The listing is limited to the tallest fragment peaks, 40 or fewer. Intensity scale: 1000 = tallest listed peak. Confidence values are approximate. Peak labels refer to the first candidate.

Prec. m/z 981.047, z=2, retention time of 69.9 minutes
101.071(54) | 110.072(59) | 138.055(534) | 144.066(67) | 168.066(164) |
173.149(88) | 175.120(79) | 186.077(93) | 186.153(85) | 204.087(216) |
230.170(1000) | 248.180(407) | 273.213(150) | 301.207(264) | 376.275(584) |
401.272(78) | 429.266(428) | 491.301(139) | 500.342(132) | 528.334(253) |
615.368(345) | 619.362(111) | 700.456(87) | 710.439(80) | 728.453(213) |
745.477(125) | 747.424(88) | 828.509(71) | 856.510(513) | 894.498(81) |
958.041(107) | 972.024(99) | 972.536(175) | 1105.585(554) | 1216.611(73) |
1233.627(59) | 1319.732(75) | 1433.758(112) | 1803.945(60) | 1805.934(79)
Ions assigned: imm Q 101.071, tag ion 230.170, a1 273.213, b1 301.207, y1 376.275, a2 401.272, b2 429.266, y2 491.301, a3 500.342, b3 528.334, b4 615.368, y3 619.362, a5 700.456, b5-H2O 710.439, b5 728.453, y4 747.424, a6 828.509, b6 856.510, y5 894.498, precursor-NH3^2 972.536, y7 1105.585, y8-NH3 1216.611, y10 1433.758
Best hit: [TMT6plex]-AQVSLQPNFQQDK[TMT6plex]
P(correct): 0.99
Not ruled out: nothing close
Chemical formula: C81[13C]8H143N21[15N]2O26
Bond coverage: 11 of 12
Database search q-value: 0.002
Cleavage: one end was not made by the enzyme
Residues whose order the peaks leave open: P7-N8

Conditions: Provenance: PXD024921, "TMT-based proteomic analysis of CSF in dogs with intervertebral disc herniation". This one is from Canis lupus familiaris. Conditions of this sample: material: cerebrospinal fluid; multiplexed groups: intervertebral disc herniation and healthy control, with pooled internal standard. Enzyme: trypsin. The instrument in this experiment was Q Exactive Plus.